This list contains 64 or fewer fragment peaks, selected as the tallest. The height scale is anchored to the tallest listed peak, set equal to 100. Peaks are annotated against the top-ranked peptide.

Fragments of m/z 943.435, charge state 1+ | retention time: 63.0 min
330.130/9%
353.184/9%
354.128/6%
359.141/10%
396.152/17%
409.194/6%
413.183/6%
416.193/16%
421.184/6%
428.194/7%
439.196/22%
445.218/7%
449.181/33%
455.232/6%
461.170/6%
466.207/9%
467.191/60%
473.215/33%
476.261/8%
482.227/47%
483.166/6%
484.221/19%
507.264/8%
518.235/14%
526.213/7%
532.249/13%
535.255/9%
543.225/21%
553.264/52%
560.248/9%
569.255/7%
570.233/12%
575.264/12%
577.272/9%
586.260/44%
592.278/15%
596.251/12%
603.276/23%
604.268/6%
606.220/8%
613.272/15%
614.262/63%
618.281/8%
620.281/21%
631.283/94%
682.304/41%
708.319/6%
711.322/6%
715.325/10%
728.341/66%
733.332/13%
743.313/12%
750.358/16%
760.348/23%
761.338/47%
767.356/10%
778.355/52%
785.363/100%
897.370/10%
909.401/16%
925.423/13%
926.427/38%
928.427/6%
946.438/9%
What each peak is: 728.341 (y6); 785.363 (y7 +G); 484.221 (b6); 631.283 (b7 +F); 778.355 (b8 +F); 711.322 (y6-17); 466.207 (b6-18); 467.191 (b6-17); 613.272 (b7-18); 614.262 (b7-17); 760.348 (b8-18); 761.338 (b8-17); 750.358 (a8); 925.423 (prec-18); 409.194 (int NFF); 416.193 (int PGNF)
Interpretation: ASGPGNFFF - almost certain
Calculated monoisotopic mass: 942.4236 Da
Explained intensity: 46%
Bond coverage: 5 of 8
Observed mass: 942.428 Da
Stretches of unproven order: A1-S2, P4-N6

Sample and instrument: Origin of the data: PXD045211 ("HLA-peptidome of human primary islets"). Organism: Homo sapiens. No enzymatic digestion preceded the measurement of these peptides. MS instrument: timsTOF SCP.